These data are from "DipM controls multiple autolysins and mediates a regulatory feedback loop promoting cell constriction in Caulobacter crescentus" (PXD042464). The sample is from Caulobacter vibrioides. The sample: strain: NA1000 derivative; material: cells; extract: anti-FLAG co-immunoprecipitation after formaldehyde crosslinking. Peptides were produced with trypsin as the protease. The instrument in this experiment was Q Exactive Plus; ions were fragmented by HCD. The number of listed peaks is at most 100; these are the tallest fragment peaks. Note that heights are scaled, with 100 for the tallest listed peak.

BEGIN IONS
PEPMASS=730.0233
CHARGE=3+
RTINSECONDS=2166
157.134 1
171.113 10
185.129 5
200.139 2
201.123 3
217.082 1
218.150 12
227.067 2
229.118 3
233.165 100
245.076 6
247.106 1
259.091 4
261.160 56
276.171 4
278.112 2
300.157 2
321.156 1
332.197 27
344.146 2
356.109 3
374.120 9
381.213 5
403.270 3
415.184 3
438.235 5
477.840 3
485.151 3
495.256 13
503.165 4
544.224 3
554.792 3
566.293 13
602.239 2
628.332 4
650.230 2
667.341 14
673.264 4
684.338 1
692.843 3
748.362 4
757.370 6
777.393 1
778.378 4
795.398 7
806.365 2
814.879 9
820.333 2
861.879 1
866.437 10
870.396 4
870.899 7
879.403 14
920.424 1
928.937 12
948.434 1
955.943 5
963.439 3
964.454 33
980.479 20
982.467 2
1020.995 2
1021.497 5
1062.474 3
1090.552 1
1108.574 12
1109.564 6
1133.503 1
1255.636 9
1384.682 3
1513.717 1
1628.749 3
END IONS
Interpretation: FLAVEDEEFKNAQTAGGYAK
Estimated confidence: near certain, 99%
PTMs: none; Precursor error: -0.2 ppm; Protein match: NAD(P) transhydrogenase subunit alpha part 1 (CCNA_03414, A0A0H3CC88); Organism: Caulobacter vibrioides; Neutral mass: 2187.048 Da; Residues whose order the peaks leave open: A19-K20
Annotated peaks: a2 = 233.165, b2 = 261.160, y18 2+ = 964.454, b3 = 332.197, y10 = 980.479, y16 2+ = 879.403, y7 = 667.341, y5 = 495.256, y6 = 566.293, y11 = 1108.574, y2 = 218.150, y17 2+ = 928.937, y9 = 866.437, AV internal = 171.113, y12 = 1255.636, y15 2+ = 814.879, EDE internal = 374.120, y16-H2O 2+ isotope = 870.899, y8 = 795.398, ED internal = 245.076, y14 2+ = 757.370, y18-NH3 2+ = 955.943, y4 = 438.235, y19 2+ isotope = 1021.497, y3 = 381.213, LA internal = 185.129, y12 2+ = 628.332, EE internal = 259.091, FK internal = 276.171, y8-NH3 = 778.378, EDEE internal = 503.165, y14-H2O 2+ = 748.362, y16-H2O 2+ = 870.396, y13 = 1384.682, AVED internal = 415.184, y2-NH3 = 201.123, y11 2+ = 554.792, EDE-H2O internal = 356.109, y15 = 1628.749, b9-H2O = 1062.474, VE internal = 229.118, y13 2+ = 692.843, GGY internal = 278.112, y2-H2O = 200.139, y19 2+ = 1020.995, y15-NH3 2+ = 806.365, VED internal = 344.146, AVE internal = 300.157, ED-H2O internal = 227.067, y13-NH3 2+ = 684.338, y14 = 1513.717, y17-NH3 2+ = 920.424, ED-CO internal = 217.082, LA-CO internal = 157.134, y8-H2O = 777.393